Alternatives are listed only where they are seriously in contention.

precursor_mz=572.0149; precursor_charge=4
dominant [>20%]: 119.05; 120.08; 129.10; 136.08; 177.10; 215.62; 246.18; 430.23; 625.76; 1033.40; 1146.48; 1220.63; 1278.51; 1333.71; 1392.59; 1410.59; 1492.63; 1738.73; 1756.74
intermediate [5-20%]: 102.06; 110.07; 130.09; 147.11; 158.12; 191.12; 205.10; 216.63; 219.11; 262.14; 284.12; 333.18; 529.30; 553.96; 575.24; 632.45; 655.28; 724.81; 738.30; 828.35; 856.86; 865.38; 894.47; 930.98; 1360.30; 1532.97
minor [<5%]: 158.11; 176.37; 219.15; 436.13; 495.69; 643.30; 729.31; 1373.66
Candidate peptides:
* GDWSVGAPGGVQEITYTVPADK with a calcium ion in place of two protons (+37.947 Da) (unlocalised) (possible)
Measured neutral mass: 2284.030 Da
Fragment ions:
147.11  y1
262.14  y2
333.18  y3
430.23  y4
215.62  y4(2+)
529.30  y5
894.47  y8
1278.51  b13
1492.63  b15
1756.74  b17
129.10  y1-H2O
130.09  y1-NH3
1738.73  b17-H2O
284.12  internal-PAD
102.06  E immonium
136.08  Y immonium

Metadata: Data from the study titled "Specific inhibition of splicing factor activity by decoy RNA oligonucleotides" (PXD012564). The sample material stems from Homo sapiens. Sample details: strain: HEK293; material: nuclear extract; extract: biotinylated RNA oligonucleotide pull-down. Proteins were digested with trypsin. Tandem mass spectra were obtained on Q Exactive. Where isotope peaks gave a fragment's charge, it was converted to its singly charged m/z.